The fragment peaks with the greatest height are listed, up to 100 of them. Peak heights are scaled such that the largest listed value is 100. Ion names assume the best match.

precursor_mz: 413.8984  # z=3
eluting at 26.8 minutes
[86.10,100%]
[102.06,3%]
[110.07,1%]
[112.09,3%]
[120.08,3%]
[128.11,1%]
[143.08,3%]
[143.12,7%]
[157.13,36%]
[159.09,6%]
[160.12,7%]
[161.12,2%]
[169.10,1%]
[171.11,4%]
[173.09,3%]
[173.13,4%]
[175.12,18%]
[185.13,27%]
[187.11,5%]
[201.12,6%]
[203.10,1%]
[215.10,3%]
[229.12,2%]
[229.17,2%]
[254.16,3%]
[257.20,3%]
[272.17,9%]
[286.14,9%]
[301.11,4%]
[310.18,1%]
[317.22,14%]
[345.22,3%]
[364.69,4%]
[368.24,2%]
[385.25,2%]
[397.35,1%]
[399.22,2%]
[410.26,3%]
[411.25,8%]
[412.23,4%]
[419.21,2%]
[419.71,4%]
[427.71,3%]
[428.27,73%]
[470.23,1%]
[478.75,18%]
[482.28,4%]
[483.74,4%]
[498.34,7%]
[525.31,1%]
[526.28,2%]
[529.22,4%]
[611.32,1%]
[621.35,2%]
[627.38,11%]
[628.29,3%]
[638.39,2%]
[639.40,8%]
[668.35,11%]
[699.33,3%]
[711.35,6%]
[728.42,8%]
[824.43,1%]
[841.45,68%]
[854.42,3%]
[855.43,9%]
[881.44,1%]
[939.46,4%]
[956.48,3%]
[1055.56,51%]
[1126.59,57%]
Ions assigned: imm(L/I) = 86.10; imm(R-NH3) = 112.09; internal AV-CO = 143.12; a(2) = 157.13; internal AV = 171.11; y(1) = 175.12; b(2) = 185.13; internal VD-CO = 187.11; internal DL-CO = 201.12; internal VD = 215.10; internal DL = 229.12; internal PR = 254.16; internal AVD = 286.14; internal GQD = 301.11; y(6)++ = 364.69; b(4) = 399.22; y(3)-H2O = 410.26; y(3)-NH3 = 411.25; y(7)-H2O++ = 412.23; y(3) = 428.27; y(8)-NH3++ = 470.23; y(8)++ = 478.75; y(6)-NH3 = 711.35; y(7)-NH3 = 824.43; y(8)-NH3 = 939.46; y(8) = 956.48; y(9) = 1055.56; y(10) = 1126.59
Ranked matches:
1. IAVDLGQDPRR, 0.99
Modifications: none; Mass error: +0.2 ppm; Share of listed intensity explained: 66%; Backbone bonds with an ion: 7 of 10; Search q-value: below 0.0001; Source protein: ubiquitinyl hydrolase 1 (SMACR_02643, A0A8S9A397); Protein positions: 644-654; Protein's organism: Sordaria macrospora; Measured neutral mass: 1238.673 Da

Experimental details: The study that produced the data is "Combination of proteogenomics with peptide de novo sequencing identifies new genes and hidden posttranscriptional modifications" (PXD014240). Source species: Sordaria macrospora. Experimental condition: strain: R19027 (wild type); genotype: wild type; genome: PRJNA391581; material: mycelium; time: 7 days; medium: BMM liquid medium; method: trypsin digestion, pH 8. Enzymatic digestion was performed using trypsin.